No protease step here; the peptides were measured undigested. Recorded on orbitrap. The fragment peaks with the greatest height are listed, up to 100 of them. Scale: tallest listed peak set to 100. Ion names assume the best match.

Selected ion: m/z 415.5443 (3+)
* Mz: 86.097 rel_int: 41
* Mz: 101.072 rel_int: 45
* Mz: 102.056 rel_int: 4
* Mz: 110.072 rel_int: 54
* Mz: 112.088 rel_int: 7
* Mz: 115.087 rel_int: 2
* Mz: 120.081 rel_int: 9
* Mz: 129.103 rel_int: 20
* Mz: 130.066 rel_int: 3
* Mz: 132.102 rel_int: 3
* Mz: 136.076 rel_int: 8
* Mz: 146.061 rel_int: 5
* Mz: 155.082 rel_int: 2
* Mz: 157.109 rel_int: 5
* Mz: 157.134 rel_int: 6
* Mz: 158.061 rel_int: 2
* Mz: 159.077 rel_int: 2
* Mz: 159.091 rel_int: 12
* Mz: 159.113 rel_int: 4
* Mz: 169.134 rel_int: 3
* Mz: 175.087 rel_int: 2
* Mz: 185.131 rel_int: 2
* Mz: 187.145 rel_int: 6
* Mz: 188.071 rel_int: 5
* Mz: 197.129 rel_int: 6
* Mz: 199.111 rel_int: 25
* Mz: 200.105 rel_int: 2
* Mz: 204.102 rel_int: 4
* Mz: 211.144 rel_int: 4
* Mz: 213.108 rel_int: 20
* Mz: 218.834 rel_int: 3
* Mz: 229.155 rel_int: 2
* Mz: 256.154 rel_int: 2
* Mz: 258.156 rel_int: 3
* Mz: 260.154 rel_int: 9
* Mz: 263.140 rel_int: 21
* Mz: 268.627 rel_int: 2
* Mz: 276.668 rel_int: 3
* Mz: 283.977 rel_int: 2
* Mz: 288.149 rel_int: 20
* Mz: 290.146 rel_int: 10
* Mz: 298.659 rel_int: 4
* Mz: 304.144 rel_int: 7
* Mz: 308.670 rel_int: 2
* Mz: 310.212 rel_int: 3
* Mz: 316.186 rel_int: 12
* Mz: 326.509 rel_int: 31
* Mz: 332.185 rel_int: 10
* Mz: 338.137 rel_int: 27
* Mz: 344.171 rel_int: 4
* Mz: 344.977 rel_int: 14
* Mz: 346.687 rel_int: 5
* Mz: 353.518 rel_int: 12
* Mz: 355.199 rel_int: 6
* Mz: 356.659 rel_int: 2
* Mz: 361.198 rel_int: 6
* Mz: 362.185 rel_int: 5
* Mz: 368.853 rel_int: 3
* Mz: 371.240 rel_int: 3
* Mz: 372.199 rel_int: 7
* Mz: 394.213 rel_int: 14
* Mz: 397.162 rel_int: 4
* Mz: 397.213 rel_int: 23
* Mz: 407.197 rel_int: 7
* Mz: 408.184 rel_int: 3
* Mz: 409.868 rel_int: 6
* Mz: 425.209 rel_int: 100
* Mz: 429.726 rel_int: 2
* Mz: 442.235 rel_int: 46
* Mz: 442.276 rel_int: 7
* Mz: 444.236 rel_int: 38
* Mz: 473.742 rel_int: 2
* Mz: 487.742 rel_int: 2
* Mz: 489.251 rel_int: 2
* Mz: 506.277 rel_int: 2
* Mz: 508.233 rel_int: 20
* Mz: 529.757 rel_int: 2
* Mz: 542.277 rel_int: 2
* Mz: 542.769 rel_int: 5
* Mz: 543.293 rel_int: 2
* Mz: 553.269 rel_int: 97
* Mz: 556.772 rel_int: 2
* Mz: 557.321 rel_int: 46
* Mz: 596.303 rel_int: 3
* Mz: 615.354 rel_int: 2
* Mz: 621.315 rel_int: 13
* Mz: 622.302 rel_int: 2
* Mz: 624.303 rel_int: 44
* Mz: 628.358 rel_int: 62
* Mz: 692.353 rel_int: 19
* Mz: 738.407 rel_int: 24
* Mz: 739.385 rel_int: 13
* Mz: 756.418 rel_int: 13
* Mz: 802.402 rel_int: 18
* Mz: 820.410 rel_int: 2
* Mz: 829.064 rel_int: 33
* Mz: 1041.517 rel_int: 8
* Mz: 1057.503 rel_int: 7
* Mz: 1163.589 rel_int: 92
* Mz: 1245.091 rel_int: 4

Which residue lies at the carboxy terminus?
The residue is tryptophan (W).

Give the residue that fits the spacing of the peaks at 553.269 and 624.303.
With a residue mass of 71.037, alanine (A) matches the gap of 71.034.

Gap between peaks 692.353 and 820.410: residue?
Here the gap is 128.057, a match for glutamine (Q) with its residue mass of 128.059.

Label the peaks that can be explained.
361.198 y2+ +RW, 508.233 y3+ +M(ox), 621.315 y4+ +I, 692.353 y5+ +A, 346.687 y5++, 820.410 y6+ +Q, 288.149 b2+ +RM, 425.209 b3+ +H, 213.108 b3++, 553.269 b4+ +Q, 624.303 b5+ +A, 344.171 y2-NH3+, 444.236 y3-CH4SO+, 557.321 y4-CH4SO+, 628.358 y5-CH4SO+, 756.418 y6-CH4SO+, 407.197 b3-H2O+, 408.184 b3-NH3+, 204.102 b3-H2O++, 268.627 b4-NH3++, 304.144 b5-NH3++, 260.154 a2+, 397.213 a3+, 394.213 precursor-CH4SO+++, 409.868 precursor-NH3+++, 86.097 L/I immonium, 101.072 Q immonium, 110.072 H immonium, 112.088 R-NH3 immonium, 159.091 W immonium

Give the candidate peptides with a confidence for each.
#1 RMHQAIM(ox)RW, 99%

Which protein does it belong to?
DNA-binding protein SMUBP-2 (IGHMBP2, P38935), residues 443 to 451.